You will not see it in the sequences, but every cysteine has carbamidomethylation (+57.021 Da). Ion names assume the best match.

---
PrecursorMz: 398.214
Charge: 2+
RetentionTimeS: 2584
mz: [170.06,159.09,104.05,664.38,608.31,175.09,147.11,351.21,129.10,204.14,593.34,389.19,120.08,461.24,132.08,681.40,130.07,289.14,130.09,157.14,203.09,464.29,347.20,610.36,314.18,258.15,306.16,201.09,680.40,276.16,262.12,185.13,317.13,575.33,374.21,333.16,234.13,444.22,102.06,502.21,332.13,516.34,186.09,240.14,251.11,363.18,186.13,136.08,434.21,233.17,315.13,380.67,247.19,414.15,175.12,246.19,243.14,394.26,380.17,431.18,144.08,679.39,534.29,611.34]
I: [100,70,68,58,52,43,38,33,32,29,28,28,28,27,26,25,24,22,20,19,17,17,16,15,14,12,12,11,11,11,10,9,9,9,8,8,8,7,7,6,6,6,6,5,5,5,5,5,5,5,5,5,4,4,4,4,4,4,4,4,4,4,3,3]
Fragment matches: 147.11 y1+ +K; 204.14 y2+ +G; 351.21 y3+ +F; 464.29 y4+ +L; 593.34 y5+ +E; 664.38 y6+ +A; 203.09 b2+ +MA; 332.13 b3+ +E; 129.10 y1-H2O+; 130.09 y1-NH3+; 186.13 y2-H2O+; 575.33 y5-H2O+; 175.09 a2+; 314.18 AEL internal; 102.06 imm E; 104.05 imm M; 120.08 imm F
Candidate sequences: {"MAELFGK": "99%"}
PTMs: none | Elemental formula: C36H58N8O10S | Cleavage: one end was not made by the enzyme | Order taken from the database: none

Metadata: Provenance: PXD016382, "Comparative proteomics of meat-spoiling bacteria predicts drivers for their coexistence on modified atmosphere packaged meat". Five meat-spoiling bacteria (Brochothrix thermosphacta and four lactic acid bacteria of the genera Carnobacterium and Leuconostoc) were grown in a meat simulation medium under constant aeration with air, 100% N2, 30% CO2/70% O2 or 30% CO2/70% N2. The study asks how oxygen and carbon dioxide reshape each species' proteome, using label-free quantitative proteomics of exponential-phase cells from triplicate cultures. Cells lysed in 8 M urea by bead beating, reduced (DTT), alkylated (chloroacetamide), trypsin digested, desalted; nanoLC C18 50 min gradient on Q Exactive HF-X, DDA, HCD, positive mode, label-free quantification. Sample details: material: bacterial cells; medium: meat simulation medium; time: exponential growth phase. The protease here was trypsin. Mass spectrometer: Q Exactive HF-X. Fragmentation method: HCD.